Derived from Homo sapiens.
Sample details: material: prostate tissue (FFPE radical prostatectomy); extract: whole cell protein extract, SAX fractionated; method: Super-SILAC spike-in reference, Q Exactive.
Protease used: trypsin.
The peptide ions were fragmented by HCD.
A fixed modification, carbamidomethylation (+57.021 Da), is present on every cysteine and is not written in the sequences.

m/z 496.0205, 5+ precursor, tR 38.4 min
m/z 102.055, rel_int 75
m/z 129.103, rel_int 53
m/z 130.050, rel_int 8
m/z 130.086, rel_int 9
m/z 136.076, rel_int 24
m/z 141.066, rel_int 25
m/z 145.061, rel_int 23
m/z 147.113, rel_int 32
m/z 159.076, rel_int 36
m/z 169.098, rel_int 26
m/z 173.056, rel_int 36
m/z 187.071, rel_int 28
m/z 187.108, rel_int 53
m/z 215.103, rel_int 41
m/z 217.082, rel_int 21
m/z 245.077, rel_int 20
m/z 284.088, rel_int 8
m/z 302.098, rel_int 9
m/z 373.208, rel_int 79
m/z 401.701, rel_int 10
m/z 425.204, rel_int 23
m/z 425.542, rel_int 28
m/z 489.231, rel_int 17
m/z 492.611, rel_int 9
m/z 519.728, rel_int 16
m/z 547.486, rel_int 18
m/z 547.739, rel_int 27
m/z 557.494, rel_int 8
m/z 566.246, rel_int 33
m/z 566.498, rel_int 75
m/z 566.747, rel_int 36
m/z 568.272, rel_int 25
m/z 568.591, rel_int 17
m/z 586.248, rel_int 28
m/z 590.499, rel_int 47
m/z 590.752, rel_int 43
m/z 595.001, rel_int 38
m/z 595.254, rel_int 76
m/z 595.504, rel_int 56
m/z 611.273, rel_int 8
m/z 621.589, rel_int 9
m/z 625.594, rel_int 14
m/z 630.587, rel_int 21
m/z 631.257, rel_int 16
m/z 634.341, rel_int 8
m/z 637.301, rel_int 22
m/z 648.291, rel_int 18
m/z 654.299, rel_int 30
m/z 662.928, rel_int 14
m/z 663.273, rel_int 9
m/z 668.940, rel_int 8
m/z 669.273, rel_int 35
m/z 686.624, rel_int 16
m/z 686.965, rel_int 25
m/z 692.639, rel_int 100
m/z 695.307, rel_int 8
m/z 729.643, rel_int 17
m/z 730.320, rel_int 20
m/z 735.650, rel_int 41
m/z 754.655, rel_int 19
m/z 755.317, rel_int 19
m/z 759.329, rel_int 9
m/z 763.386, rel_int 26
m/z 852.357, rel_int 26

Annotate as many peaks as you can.
E immonium 102.055
y1-H2O 129.103
y1-NH3 130.086
y1 147.113
y3^2+ 187.108
b2 215.103
int(DGE-H2O) 284.088
int(DGE) 302.098
y3 373.208
y7^2+ 401.701
y11^3+ 425.204
y11^3+ iso1 425.542
precursor-NH3^5+ 492.611
y15^3+ 568.272
y16^3+ 611.273
y11^2+ 637.301
y17^3+ 654.299
y18^3+ 692.639
y19^3+ 735.650
y20^3+ 754.655
y13^2+ 759.329

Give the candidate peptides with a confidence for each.
- VDGEDEEGKEDGREEGKEDPEK - 99%